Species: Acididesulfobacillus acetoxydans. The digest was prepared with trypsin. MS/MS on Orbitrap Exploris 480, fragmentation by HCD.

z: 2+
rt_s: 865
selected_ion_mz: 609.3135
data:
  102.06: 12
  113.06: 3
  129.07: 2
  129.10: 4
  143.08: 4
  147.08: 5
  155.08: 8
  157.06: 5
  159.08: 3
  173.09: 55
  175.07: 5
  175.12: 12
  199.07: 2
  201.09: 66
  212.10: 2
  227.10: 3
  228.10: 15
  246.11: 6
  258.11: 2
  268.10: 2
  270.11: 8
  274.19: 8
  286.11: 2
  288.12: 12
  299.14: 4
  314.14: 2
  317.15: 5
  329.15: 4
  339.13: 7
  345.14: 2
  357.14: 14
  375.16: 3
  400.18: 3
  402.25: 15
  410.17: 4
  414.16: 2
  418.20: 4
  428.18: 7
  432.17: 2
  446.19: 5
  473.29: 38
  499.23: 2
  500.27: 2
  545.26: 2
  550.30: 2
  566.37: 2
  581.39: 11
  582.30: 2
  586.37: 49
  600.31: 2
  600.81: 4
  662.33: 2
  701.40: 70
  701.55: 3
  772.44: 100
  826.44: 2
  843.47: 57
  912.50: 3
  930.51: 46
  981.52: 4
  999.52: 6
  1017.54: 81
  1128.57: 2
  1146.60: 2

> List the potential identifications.
1) AESSAADLAQVR, probability 99%

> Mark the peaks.
immonium E = 102.06; int(AA) = 143.08; int(SS-CO) = 147.08; int(SS-H2O) = 157.06; int(SA) = 159.08; a2 = 173.09; int(SS) = 175.07; y1 = 175.12; b2 = 201.09; int(SSA-H2O) = 228.10; int(SSA) = 246.11; int(AAD) = 258.11; b3-H2O = 270.11; y2 = 274.19; b3 = 288.12; int(SSAA) = 317.15; int(SAAD) = 345.14; b4-H2O = 357.14; b4 = 375.16; y3 = 402.25; a5 = 418.20; b5-H2O = 428.18; b5 = 446.19; y4 = 473.29; y10-H2O(2+) = 500.27; y5 = 586.37; precursor-H2O(2+) = 600.31; precursor-NH3(2+) = 600.81; y6 = 701.40; y7 = 772.44; y8-NH3 = 826.44; y8 = 843.47; y9-H2O = 912.50; y9 = 930.51; y10-H2O = 999.52; y10 = 1017.54; y11-H2O = 1128.57

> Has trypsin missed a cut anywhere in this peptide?
No, none.

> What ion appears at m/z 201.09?
The m/z 201.09 peak is b2, meaning the first 2 residues (AE), charge 1+.